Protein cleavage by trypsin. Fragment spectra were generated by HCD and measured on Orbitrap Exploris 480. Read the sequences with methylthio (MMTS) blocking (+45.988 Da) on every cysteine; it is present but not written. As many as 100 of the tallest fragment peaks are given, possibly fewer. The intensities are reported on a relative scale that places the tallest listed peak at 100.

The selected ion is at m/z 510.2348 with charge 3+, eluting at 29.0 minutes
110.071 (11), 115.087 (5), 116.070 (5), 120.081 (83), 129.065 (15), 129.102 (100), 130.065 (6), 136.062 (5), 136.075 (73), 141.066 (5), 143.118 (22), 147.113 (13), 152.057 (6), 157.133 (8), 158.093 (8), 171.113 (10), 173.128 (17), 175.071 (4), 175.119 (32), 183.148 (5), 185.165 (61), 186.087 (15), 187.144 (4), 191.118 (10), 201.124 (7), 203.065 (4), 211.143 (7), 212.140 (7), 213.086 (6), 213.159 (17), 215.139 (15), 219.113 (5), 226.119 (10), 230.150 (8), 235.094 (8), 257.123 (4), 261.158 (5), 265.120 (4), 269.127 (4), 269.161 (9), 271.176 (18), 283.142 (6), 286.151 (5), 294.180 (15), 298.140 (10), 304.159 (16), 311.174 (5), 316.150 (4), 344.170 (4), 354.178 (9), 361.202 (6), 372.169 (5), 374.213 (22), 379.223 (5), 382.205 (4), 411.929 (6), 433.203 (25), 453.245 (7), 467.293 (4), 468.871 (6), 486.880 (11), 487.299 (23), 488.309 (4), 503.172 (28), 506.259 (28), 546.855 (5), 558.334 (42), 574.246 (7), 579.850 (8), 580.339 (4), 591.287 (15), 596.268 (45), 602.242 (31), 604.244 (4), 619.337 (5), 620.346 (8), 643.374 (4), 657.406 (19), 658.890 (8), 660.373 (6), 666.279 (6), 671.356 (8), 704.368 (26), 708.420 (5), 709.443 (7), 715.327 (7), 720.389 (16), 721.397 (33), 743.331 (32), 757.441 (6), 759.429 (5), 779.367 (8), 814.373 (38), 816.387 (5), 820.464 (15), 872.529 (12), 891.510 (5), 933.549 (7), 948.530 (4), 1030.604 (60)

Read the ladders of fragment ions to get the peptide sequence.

Precursor at m/z 510.2348 and 3+, hence neutral mass 1527.683 Da.

Take water plus a proton (19.018) as the start and read the y series from the C-terminus:
y1 175.119: +156.101 = R
y2 304.159: +129.040 = E
y3 433.203: +129.044 = E
y4 596.268: +163.065 = Y
y5 743.331: +147.063 = F
y6 814.373: +71.042 = A
From the final y ion to the full peptide (MH+): 714.32 = an unresolved gap

b ladder, read from the N-terminal end, beginning with a proton (1.007):
b ion 503.172: +502.165 = an unresolved gap
b ion 602.242: +99.070 = V
b ion 715.327: +113.085 = L/I

Reading, N- to C-terminus: [502.165 Da]VLAFYEER (unresolved stretches are given as masses). Read L as L or I.

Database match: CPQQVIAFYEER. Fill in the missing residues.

502.165: C(mmts)PQQ, 502.167 by calculation
Whole peptide: calculated 1527.685 Da, measured 1527.683.

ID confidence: 99%
What each peak is:
m/z 175.119: y1
m/z 304.159: y2
m/z 433.203: y3
m/z 596.268: y4
m/z 743.331: y5
m/z 372.169: y5++
m/z 814.373: y6
m/z 503.172: b4
m/z 602.242: b5
m/z 715.327: b6
m/z 158.093: y1-NH3
m/z 286.151: y2-H2O
m/z 574.246: a5
m/z 354.178: int PQQ
m/z 453.245: int PQQV
m/z 120.081: immonium F
m/z 136.075: immonium Y
Looks chimeric with: IVGTKPLYVALAQR [z=3] - b2 213.159, y3 374.213, y4 487.299, y5 558.334, y6 657.406, y7 820.464, b8 872.529, y8 933.549, y9 1030.604